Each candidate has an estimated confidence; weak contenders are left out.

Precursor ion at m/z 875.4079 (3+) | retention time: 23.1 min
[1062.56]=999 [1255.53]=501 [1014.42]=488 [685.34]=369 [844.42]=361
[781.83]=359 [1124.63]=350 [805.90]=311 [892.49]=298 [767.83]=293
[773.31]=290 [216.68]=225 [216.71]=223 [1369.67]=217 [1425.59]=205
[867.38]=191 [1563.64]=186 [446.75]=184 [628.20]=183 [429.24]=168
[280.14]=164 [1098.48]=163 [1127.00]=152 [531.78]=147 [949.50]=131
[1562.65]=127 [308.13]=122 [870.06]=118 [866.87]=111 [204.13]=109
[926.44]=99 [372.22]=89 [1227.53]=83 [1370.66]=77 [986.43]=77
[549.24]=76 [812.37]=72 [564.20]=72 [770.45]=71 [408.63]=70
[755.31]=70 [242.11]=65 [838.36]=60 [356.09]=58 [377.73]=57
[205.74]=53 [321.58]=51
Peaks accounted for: {"y2 +GK": 204.13, "y10": 892.49, "y10^2": 446.75, "y11 +G": 949.50, "y12 +P[Oxidation]": 1062.56, "y12^2": 531.78, "y15 +P[Oxidation]GH": 1369.67, "y15^2": 685.34, "y18^2 +P[Oxidation]GA": 805.90, "y21^2 +P[Oxidation]GA": 926.44, "b8": 773.31, "b11 +P[Oxidation]GA": 1014.42, "b14 +P[Oxidation]GA": 1255.53, "b16 +P[Oxidation]G": 1425.59, "b17 +H": 1562.65, "b17^2": 781.83, "b18^2 +P[Oxidation]": 838.36, "b19^2 +G": 866.87, "b8-H2O": 755.31, "a14": 1227.53, "internal P[Oxidation]GA": 242.11, "internal P[Oxidation]GH": 308.13, "internal P[Oxidation]GAP[Oxidation]GH": 549.24, "b17 13C": 1563.64}
First choice: GDRGENGSP[Oxidation]GAP[Oxidation]GAP[Oxidation]GHP[Oxidation]GPPGPVGPSGK [35%]
Precursor neutral mass: 2623.202 Da

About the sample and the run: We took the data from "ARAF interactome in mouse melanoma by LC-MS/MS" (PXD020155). The sample analysed here came from Mus musculus. Experimental condition: strain: NRAS-mutated mouse melanoma cells; material: cultured melanoma cells; medium: HAM F-12 with 10% fetal bovine serum; extract: anti-ARAF immunoprecipitation, on-bead tryptic digest. The peptides result from digestion with trypsin. Tandem mass spectra were obtained on Q Exactive HF-X by means of HCD fragmentation.